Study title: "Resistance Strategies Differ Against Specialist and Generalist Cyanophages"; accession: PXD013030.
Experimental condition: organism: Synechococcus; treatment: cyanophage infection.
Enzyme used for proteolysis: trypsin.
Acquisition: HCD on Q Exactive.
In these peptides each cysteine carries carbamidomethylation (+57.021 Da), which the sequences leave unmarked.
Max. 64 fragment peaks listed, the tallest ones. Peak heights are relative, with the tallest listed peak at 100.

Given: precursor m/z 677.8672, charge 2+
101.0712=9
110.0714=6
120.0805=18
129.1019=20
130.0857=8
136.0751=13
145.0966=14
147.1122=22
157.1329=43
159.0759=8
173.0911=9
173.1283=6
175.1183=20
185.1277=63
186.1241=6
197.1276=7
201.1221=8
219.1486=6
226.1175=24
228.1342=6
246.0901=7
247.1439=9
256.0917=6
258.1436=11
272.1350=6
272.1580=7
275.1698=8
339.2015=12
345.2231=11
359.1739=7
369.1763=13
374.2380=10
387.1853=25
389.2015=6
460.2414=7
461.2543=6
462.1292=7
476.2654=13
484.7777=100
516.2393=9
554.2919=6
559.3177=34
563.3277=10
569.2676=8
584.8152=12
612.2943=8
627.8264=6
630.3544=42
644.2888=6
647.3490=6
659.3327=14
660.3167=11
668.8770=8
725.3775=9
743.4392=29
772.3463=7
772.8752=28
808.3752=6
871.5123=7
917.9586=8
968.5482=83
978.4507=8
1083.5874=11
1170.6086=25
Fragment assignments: 484.7777 -> y9++ | 968.5482 -> y9 | 185.1277 -> b2 | 157.1329 -> a2 | 630.3544 -> y6 | 559.3177 -> y5 | 743.4392 -> y7 | 387.1853 -> b4 | 1170.6086 -> y11 | 226.1175 -> int. PQ | 147.1122 -> y1 | 129.1019 -> y1-H2O | 369.1763 -> b4-H2O | 476.2654 -> y9-NH3++ | 339.2015 -> int. PQL | 258.1436 -> y2-NH3 | 374.2380 -> y3 | 725.3775 -> b7 | 101.0712 -> immonium Q | 275.1698 -> y2 | 612.2943 -> b6 | 159.0759 -> int. AS | 130.0857 -> y1-NH3 | 272.1580 -> b3 | 228.1342 -> int. QV
First choice: LASDPQLAGQVQK
Match confidence: secure, 99%
Other possibilities: none found
Mass error: -4.0 ppm | Explained intensity: 64% | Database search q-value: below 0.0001 | Precursor neutral mass: 1353.720 Da